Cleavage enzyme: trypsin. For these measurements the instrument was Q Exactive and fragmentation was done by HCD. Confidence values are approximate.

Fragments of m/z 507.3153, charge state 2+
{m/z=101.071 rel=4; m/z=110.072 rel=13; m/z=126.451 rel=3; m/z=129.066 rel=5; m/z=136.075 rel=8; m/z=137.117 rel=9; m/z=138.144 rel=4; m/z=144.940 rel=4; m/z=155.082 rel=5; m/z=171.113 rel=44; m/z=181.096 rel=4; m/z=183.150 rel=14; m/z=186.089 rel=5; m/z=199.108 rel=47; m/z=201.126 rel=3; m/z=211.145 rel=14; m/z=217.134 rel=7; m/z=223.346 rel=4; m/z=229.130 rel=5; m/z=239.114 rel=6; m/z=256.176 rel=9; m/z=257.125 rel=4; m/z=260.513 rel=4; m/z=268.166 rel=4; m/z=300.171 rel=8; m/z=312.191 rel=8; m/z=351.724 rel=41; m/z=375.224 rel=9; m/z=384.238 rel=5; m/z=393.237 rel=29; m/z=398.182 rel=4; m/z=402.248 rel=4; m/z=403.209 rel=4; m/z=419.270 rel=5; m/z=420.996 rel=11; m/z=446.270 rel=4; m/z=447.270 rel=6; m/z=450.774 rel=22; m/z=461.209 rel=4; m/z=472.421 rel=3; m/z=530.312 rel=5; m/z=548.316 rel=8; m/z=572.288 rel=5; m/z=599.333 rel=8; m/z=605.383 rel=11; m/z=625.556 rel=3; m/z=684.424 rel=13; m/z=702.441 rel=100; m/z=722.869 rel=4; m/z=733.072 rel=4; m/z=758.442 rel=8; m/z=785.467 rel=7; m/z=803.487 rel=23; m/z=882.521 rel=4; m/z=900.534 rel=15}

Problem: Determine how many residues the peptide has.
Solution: A total of 9 residues.

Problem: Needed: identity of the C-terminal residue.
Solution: Lysine, symbol K.

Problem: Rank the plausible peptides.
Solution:
1. IPTPVIHTK[Label:13C(6)15N(2)] | 99%

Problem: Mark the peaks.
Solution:
- H immonium, 110.072
- y1-H2O, 137.117
- PT-CO internal, 171.113
- PT-H2O internal, 181.096
- a2, 183.150
- PT internal, 199.108
- b2, 211.145
- HT internal, 239.114
- y2, 256.176
- b3, 312.191
- y6^2+, 351.724
- y3-H2O, 375.224
- y3, 393.237
- y7^2+, 402.248
- PVIH internal, 447.270
- y8^2+, 450.774
- y5, 605.383
- y6-H2O, 684.424
- y6, 702.441
- y7-H2O, 785.467
- y7, 803.487
- y8-H2O, 882.521
- y8, 900.534

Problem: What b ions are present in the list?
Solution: b2 and b3.

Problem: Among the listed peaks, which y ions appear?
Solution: y2, y3, y5, y6, y7 and y8.

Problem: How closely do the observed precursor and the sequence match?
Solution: The error is 0.0 ppm relative to the theoretical m/z of 507.3153.

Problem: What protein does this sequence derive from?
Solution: Creatine kinase U-type, mitochondrial (CKMT1A, P12532), residues 408 to 416.